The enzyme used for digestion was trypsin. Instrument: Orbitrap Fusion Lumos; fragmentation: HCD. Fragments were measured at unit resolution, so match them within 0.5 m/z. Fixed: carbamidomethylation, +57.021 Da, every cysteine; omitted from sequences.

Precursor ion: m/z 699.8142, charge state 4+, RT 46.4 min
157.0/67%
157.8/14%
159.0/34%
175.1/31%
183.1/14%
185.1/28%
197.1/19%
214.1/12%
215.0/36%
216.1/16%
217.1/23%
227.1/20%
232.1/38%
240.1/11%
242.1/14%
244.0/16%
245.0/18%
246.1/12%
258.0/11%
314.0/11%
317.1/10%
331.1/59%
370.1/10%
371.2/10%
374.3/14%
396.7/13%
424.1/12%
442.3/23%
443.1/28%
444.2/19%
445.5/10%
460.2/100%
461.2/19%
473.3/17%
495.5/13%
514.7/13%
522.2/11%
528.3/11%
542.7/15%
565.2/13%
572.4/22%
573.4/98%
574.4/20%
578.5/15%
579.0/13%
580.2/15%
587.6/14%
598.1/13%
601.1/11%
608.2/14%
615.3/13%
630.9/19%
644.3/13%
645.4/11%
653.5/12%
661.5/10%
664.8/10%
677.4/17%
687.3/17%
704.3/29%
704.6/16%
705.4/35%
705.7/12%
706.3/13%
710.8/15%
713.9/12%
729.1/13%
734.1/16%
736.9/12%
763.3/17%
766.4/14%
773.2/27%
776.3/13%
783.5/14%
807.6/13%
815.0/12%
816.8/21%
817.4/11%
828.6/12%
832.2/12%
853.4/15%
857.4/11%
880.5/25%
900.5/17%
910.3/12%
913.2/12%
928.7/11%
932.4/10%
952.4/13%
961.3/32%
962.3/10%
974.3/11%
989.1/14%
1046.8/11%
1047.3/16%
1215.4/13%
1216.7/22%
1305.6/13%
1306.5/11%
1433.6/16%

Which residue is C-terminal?
That is arginine (R).

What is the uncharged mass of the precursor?
In daltons, 2795.228, from (m/z − 1.00728) × 4.

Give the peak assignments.
y1 +R 175.1
y2 +G 232.1
y3 +V 331.1
y4 +E 460.2
y5 +I 573.4
y6 +M 704.3
y8 +EQ 961.3
b2 +ED 245.0
b11 1433.6
b16^2+ 1046.8
y1-18 157.0
y2-18 214.1
y2-17 215.0
y4-17 443.1
y6-17 687.3
b2-18 227.1
b6-18 776.3
a2 217.1
W immonium 159.0
y4 M+1 461.2
y5 M+1 574.4
y8 M+1 962.3

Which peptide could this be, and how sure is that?
EDETRYHNEMKSWEEQMIEVGR
Confidence in the match: high, 99%
Competing matches: none